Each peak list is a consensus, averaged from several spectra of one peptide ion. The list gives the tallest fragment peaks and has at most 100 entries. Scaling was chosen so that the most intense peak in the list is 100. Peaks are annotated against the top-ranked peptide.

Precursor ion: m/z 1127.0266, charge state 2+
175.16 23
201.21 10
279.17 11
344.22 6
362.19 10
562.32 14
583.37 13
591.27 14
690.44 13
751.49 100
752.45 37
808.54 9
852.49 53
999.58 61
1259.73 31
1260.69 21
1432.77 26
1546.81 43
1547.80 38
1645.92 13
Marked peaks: y1 +R (175.16), y5 (583.37), y7 +PA (751.49), y8 +T (852.49), y9 +F (999.58), y11 +FL (1259.73), y14 +DGD (1546.81), y15 +V (1645.92), b3-H2O (362.19), b5-NH3 (591.27), b6-NH3 (690.44), y7 iso1 (752.45), y11 iso1 (1260.69), y14 iso1 (1547.80)
Ranking:
* ESYDLVDGDFLFTPAGDVHR (highly likely)
Modifications: none
Formula: C101H145N25O34
Explained intensity: 86%
Bond coverage: 8 of 19
Order not shown by the fragments: E1-L5, D7-D9, F10-L11, P14-A15, G16-H19

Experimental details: The biological source of the sample is Zea mays. Fragmentation by HCD. MS2 resolution: low (0.5 m/z tolerance).